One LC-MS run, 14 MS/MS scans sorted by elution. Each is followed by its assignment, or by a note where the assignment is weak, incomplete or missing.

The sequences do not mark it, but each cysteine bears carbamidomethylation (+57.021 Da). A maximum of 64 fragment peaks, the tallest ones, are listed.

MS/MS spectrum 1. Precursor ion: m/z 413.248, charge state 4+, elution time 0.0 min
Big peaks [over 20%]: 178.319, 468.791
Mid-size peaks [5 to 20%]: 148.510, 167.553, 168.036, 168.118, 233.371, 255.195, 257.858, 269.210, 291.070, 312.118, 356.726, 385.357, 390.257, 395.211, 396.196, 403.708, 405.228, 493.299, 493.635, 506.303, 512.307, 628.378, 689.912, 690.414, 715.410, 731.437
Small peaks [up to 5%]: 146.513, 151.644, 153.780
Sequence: TAAAKPASKPAAKPAAAK
Estimated probability: 70%
Peaks accounted for: 468.791 (z10++), 715.410 (c8+), 690.414 (c15++ iso1), 689.912 (c15++), 493.635 (y16+++ iso1), 493.299 (y16+++), 512.307 (z11++), 506.303 (c11++), 405.228 (b9-NH3++), 628.378 (c7+), 731.437 (z16++)

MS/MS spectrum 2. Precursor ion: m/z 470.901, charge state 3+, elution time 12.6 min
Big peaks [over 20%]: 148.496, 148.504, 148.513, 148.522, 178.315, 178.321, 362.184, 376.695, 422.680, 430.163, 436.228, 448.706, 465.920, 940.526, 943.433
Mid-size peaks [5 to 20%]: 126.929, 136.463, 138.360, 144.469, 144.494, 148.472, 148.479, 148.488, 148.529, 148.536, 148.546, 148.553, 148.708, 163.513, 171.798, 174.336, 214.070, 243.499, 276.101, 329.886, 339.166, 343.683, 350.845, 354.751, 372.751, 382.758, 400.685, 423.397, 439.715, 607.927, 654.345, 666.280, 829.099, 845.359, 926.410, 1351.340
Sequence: unidentified

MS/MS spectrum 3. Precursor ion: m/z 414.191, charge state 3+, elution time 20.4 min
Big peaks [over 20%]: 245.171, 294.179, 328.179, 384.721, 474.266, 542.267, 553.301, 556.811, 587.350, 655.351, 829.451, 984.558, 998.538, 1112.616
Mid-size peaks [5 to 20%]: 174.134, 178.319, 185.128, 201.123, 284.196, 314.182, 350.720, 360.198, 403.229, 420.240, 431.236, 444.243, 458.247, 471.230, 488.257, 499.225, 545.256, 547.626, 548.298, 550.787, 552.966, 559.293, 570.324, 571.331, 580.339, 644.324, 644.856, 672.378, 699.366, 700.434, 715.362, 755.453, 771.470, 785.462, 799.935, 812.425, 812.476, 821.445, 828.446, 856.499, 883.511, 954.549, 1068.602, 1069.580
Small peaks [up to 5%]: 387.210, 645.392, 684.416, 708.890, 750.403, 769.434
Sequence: no reliable match
Seems to contain ions of: RADAGAILAQQK (3+, m/z 414.57): 403.229 (y3+), 471.230 (b5+), 474.266 (y4+), 542.267 (b6+), 587.350 (y5+), 655.351 (b7+), 700.434 (y6+), 771.470 (y7+)

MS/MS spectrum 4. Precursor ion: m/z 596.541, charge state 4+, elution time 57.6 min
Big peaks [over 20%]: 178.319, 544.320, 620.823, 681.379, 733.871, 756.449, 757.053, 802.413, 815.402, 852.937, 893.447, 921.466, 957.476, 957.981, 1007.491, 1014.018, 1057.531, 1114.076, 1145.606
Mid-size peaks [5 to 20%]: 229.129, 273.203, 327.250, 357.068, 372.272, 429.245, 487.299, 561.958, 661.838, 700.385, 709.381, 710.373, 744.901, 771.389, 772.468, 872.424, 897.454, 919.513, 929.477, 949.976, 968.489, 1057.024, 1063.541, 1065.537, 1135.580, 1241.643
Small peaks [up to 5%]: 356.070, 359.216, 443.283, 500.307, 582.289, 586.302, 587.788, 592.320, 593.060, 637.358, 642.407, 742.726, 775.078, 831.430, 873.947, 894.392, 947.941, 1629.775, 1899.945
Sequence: unknown

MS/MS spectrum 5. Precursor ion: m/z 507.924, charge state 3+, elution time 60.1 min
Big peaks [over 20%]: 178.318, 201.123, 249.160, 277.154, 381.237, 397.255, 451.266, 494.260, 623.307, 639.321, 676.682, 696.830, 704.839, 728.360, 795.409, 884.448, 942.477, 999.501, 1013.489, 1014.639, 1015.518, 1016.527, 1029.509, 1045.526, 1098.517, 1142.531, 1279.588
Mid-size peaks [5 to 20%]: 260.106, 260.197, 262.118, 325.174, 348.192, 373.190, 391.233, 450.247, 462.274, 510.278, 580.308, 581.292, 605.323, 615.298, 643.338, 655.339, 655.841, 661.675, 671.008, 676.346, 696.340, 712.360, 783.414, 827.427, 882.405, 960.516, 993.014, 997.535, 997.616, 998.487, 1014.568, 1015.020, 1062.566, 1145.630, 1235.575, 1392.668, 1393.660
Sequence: IYAESFIGDEHLK
Estimated probability: 99%
Stretches of unproven order: I7-D9
Peaks accounted for: 623.307 (y11++), 1142.531 (c10+), 1013.489 (c9+), 1279.588 (c11+), 1029.509 (z9+), 494.260 (c4+), 277.154 (b2+), 1045.526 (y9+), 704.839 (y12++), 381.237 (z3+), 397.255 (y3+), 728.360 (c6+), 249.160 (a2+), 942.477 (z8+), 795.409 (z7+), 581.292 (c5+), 510.278 (z4+), 615.298 (z11++), 1393.660 (z12+H+), 1392.668 (c12+), 260.197 (y2+), 348.192 (b3+)

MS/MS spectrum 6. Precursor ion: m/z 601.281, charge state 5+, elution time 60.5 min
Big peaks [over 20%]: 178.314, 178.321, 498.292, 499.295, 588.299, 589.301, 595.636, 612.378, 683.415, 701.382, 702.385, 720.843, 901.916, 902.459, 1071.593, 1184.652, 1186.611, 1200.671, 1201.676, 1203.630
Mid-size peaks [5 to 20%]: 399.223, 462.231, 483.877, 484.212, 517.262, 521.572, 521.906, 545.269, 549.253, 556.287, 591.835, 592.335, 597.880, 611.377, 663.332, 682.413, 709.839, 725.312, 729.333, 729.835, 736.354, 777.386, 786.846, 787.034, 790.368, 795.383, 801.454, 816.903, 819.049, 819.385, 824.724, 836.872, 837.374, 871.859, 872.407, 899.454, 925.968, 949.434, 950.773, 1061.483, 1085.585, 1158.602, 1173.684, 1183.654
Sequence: no reliable match
Seems to contain ions of: VDALVIAPADSK (2+, m/z 599.84): 399.223 (b4+), 498.292 (b5+), 517.262 (y5+), 588.299 (y6+), 611.377 (b6+), 682.413 (b7+), 701.382 (y7+)

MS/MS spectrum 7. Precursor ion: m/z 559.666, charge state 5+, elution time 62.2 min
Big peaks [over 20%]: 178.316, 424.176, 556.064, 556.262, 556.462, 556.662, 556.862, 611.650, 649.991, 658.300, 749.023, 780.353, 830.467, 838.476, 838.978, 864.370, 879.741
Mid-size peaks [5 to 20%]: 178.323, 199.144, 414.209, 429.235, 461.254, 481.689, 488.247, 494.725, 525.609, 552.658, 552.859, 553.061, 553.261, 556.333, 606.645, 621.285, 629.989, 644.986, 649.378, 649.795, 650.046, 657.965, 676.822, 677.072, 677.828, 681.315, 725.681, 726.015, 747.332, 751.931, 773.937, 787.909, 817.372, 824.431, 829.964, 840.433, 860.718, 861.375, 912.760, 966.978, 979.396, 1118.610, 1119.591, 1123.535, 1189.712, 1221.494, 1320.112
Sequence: VVMNCNEDGGQTVYHIHMHVLGQR
Estimated probability: 65%
Peaks accounted for: 556.462 (precursor-NH3^5 iso1), 556.662 (precursor-NH3^5 iso2), 556.262 (precursor-NH3^5), 649.991 (y17+++), 879.741 (c23+++), 556.862 (precursor-NH3^5 iso3), 611.650 (y16+++), 780.353 (c20+++), 864.370 (c7+), 556.064 (precursor-H2O^5), 658.300 (c17+++ iso1), 461.254 (c4+), 657.965 (c17+++), 824.431 (z7+), 747.332 (c19+++), 726.015 (z19+++ iso1), 979.396 (c8+), 199.144 (b2+), 787.909 (z13++), 525.609 (z13+++), 1221.494 (c11+), 861.375 (c15++), 621.285 (c5+), 860.718 (z22+++), 556.333 (z5+), 725.681 (z19+++)

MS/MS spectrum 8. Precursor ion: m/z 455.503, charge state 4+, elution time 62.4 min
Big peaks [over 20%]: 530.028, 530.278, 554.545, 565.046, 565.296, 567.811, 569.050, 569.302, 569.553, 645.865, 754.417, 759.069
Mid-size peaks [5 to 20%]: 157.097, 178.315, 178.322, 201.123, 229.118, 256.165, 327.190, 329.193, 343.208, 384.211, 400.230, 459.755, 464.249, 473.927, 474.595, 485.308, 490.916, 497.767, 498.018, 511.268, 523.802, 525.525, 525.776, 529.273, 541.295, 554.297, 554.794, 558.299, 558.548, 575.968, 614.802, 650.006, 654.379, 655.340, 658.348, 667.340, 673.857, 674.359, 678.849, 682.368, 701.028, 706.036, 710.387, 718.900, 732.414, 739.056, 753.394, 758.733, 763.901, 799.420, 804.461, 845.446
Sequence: IKPENMHITLIEAGPR
Estimated probability: 75%
Peaks accounted for: 569.302 (y15+++), 565.296 (b5-NH3+), 754.417 (c13++), 645.865 (b11++), 400.230 (y4+), 529.273 (y5+), 329.193 (y3+), 710.387 (b12++), 473.927 (b12+++), 541.295 (c9++), 718.900 (c12++), 845.446 (z15++), 654.379 (c11++), 384.211 (z4+), 485.308 (c4+)

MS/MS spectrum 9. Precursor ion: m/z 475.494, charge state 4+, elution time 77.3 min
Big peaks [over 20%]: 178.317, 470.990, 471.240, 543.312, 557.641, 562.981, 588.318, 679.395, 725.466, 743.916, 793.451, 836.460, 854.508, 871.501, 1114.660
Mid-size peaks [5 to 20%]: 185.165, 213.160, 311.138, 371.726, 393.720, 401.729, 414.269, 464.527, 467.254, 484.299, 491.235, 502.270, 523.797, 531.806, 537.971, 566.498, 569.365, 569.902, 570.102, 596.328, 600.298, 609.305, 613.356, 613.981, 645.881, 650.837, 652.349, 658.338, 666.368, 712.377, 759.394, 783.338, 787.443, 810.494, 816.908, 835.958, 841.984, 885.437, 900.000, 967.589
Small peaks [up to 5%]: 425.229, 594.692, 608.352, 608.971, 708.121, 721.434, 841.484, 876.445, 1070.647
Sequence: QPDIEIYLKDADVDHK
Estimated probability: 30%
Peaks accounted for: 471.240 (precursor-NH3++++), 470.990 (precursor-H2O++++), 652.349 (c11++), 759.394 (c13++), 816.908 (c14++), 712.377 (c6-H+), 600.298 (c5+), 650.837 (z11++), 783.338 (z7+), 885.437 (c15++), 876.445 (c7+)

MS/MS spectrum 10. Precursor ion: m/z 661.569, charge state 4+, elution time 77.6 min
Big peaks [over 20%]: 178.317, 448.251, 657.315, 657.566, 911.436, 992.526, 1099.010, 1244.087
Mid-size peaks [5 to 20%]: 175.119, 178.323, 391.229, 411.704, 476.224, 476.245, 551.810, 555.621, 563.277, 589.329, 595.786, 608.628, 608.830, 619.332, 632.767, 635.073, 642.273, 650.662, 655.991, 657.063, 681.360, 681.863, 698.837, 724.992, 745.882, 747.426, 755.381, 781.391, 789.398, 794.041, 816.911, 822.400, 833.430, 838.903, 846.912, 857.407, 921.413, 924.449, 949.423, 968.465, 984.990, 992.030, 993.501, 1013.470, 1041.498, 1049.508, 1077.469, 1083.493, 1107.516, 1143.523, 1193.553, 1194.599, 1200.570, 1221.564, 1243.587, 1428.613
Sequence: no peptide assigned

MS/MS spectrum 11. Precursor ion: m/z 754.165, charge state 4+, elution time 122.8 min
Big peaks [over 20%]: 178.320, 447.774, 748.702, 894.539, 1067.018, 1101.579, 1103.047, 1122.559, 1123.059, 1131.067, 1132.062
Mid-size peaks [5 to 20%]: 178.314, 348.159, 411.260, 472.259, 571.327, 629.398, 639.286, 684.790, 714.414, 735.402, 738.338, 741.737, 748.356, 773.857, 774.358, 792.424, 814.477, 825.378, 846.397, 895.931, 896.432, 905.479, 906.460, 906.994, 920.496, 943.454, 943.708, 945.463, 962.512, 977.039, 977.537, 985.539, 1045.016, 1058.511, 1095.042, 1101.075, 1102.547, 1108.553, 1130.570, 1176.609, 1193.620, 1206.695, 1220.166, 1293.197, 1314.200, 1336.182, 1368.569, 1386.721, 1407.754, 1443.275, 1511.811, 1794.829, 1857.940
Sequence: no reliable match

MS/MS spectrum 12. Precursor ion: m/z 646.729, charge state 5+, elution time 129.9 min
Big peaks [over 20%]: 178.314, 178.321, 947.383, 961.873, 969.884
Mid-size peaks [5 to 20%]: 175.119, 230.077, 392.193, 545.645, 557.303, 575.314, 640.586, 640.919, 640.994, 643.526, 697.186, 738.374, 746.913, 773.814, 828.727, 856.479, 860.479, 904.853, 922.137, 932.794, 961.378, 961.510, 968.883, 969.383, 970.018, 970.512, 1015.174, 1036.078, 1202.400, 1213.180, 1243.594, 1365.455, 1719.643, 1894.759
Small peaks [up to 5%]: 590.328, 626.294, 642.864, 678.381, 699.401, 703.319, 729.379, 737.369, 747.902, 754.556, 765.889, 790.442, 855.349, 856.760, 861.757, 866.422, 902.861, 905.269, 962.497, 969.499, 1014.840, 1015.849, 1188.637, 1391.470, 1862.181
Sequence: no confident match

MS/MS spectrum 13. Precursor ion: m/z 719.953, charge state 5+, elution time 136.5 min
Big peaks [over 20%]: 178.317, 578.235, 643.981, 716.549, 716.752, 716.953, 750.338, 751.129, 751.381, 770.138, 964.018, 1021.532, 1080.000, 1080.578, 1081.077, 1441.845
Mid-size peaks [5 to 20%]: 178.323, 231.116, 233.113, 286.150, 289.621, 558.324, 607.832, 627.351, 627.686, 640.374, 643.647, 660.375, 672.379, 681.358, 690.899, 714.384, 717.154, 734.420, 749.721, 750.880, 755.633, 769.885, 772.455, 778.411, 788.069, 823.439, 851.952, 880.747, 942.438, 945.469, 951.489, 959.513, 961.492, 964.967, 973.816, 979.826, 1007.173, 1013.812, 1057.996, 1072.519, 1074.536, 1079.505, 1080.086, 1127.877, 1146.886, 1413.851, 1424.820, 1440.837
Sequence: none found

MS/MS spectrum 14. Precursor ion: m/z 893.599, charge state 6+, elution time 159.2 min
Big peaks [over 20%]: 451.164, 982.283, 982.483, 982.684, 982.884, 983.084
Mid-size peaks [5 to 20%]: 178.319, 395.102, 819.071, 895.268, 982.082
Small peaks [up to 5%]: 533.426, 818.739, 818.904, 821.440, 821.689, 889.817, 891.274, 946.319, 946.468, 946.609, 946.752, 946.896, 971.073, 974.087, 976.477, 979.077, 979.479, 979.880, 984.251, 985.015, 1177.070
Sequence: none found

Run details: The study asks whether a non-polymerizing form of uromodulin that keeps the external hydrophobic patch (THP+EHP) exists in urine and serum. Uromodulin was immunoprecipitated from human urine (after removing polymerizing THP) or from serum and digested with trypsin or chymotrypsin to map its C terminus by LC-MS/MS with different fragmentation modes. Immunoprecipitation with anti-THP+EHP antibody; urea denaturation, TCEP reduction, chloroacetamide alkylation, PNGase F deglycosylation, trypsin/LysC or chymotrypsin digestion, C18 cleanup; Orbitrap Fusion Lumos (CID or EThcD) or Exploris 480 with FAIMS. Recorded for this sample: organism: Homo sapiens; method: Orbitrap Fusion Lumos, trypsin digest, EThcD. Proteins were cut into peptides with trypsin. Spectra were acquired by EThcD fragmentation.